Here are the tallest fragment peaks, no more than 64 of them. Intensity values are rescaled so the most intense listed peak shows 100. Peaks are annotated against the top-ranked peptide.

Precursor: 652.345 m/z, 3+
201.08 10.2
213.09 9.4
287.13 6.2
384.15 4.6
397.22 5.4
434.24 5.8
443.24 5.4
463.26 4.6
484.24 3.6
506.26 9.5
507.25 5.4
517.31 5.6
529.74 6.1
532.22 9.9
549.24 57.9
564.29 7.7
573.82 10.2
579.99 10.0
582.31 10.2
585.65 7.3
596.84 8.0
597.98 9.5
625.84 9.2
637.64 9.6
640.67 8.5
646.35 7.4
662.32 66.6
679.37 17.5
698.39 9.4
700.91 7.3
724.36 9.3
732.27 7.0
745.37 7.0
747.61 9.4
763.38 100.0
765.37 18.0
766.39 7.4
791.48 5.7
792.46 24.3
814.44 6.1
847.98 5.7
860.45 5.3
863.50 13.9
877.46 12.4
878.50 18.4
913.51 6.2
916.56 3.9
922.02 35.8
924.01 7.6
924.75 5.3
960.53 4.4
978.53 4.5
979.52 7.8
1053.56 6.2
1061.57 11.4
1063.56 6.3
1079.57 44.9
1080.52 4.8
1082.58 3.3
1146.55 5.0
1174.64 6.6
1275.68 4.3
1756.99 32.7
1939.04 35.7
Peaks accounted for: b2-H2O = 213.09, y2-NH3 = 287.13, b4 = 443.24, y4-NH3 = 532.22, y4 = 549.24, b11++ = 596.84, precursor-H2O+++ = 646.35, y5 = 662.32, b6 = 679.37, y6-H2O = 745.37, y6 = 763.38, b7 = 792.46, b8 = 863.50, b9-H2O = 960.53, b9 = 978.53, b10-H2O = 1061.57, b10 = 1079.57, y10-NH3 = 1146.55, b11-H2O = 1174.64, b12-H2O = 1275.68
Best candidate: TEVLHVLADTLTLMNER, probability 99%
Formula: C84H143N23O28S
Monoisotopic mass: 1954.0194 Da
Intensity explained: 50%
Backbone bonds with an ion: 9 of 16
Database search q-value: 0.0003
Protein match: Dynein axonemal heavy chain 12 (Dnah12, Q3V0Q1)
Organism: Mus musculus
Neutral mass: 1954.013 Da

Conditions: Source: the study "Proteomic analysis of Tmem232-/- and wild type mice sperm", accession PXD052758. The sample derives from Mus musculus. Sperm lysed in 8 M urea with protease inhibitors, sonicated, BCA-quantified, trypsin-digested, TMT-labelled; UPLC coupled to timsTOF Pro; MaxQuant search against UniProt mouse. Conditions of this sample: material: sperm from caudal epididymis; time: 8 weeks old; multiplexed genotypes: Tmem232 knockout and wild type. Digestion of the proteins employed trypsin. Spectra were acquired on timsTOF Pro. These are deconvoluted peaks, so an ion of higher charge, the precursor included, can appear at its 1+ m/z.